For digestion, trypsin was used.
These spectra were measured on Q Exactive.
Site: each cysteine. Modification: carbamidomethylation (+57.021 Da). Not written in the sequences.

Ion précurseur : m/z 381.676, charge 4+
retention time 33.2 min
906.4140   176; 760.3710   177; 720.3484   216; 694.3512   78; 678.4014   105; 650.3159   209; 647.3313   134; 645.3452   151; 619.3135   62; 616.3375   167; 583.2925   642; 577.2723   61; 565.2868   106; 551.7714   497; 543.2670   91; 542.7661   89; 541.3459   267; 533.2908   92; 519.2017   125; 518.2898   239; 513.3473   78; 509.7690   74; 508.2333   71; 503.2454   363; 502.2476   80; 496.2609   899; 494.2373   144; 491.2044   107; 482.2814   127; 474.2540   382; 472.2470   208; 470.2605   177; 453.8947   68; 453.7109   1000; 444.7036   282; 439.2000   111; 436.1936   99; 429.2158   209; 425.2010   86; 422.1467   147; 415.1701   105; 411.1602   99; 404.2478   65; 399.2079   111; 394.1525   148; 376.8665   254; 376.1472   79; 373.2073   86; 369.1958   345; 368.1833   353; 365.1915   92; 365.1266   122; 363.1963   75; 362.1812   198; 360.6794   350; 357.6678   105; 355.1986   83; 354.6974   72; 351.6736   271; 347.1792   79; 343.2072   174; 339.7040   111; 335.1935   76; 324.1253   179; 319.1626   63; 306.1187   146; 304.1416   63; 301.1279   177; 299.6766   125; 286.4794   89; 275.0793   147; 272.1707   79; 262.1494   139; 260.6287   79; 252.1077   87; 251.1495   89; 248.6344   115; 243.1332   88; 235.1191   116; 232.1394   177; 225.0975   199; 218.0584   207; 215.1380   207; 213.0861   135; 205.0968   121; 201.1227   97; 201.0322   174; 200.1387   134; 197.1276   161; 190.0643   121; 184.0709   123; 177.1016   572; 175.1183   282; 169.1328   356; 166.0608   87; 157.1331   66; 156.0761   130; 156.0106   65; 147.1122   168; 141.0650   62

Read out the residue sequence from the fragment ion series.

The precursor at m/z 381.676 with charge 4+ has a neutral mass of 1522.675 Da.

Beginning at water plus a proton (19.018), read the y ions from the C-terminus:
y1 175.1183: +156.1005 = R
y2 262.1494: +87.0311 = S
y3 399.2079: +137.0585 = H
y4 496.2609: +97.0530 = P
y5 583.2925: +87.0316 = S
y6 720.3484: +137.0559 = H
y ion 906.4140: +186.0656 = tentatively W, or A + D, or E + G, order unknown
From the last y ion to the whole peptide (MH+): 617.27 = an unresolved gap

The b ladder begins at 1.007 (a proton) and is read from the N-terminus:
b2 218.0584: +217.0511 = tentatively C(+57.02) + G, order unknown
b3 275.0793: +57.0209 = G
b4 422.1467: +147.0674 = F
b5 519.2017: +97.0550 = P

Across the two ladders, b 519.2017 to the complement of y 906.4140: 99.07 = V

These steps get as far as (217.0511 Da)GFPV(186.0656 Da)HSPHSR, leaving the gaps open.

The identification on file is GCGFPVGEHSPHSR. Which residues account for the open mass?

GC[Carbamidomethyl] accounts for the 217.0511 gap (calc. 217.052).
GE accounts for the 186.0656 gap (calc. 186.064).
Peptide mass: 1522.674 Da (calculated).

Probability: 99%
Ion assignments: 169.1328 = PV-CO internal, 175.1183 = y1, 177.1016 = GF-CO internal, 190.0643 = a2, 197.1276 = PV internal, 205.0968 = GF internal, 218.0584 = b2, 225.0975 = HS internal, 235.1191 = PH internal, 248.6344 = y4 2+, 262.1494 = y2, 275.0793 = b3, 351.6736 = y6-H2O 2+, 360.6794 = y6 2+, 365.1266 = CGF internal, 368.1833 = y10 3+, 394.1525 = a4, 399.2079 = y3, 411.1602 = GEHS internal, 422.1467 = b4, 425.2010 = y7 2+, 444.7036 = y8-H2O 2+, 453.7109 = y8 2+, 491.2044 = a5, 494.2373 = y9-H2O 2+, 496.2609 = y4, 503.2454 = y9 2+, 519.2017 = b5, 542.7661 = y10-H2O 2+, 543.2670 = y10-H2O 2+ 13C, 551.7714 = y10 2+, 565.2868 = y5-H2O, 583.2925 = y5, 720.3484 = y6, 906.4140 = y8